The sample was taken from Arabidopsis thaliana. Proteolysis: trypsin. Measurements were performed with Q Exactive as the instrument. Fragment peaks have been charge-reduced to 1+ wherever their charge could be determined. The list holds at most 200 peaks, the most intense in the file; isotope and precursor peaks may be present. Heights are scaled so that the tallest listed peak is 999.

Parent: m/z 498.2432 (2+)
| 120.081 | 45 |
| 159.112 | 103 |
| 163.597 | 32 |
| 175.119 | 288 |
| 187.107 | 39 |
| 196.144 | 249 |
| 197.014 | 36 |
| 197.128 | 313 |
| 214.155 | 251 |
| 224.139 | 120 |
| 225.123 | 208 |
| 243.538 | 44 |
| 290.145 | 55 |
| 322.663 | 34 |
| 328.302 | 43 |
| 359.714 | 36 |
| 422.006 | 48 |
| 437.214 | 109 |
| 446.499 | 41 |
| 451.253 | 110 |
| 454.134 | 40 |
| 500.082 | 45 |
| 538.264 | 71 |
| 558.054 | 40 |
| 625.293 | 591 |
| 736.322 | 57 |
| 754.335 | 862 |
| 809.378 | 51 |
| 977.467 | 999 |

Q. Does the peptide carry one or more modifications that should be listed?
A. Nope.

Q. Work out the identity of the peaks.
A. 120.081 = immonium F; 175.119 = y1; 214.155 = a2; 224.139 = b2-H2O; 225.123 = b2-NH3; 290.145 = y2; 437.214 = y3; 538.264 = y4; 625.293 = y5; 736.322 = y6-H2O; 754.335 = y6

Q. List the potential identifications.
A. QLESTFDR [near certain, 99%]

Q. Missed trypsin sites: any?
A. Missed sites: 0.

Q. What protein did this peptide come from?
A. Glycine-rich RNA-binding protein RZ1B (RZ1B, O22703), residues 27 to 34; it is shared, with other genes numbering 1.

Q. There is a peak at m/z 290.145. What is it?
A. Peak m/z 290.145 -> y2: the last 2 residues (DR), charge 1+.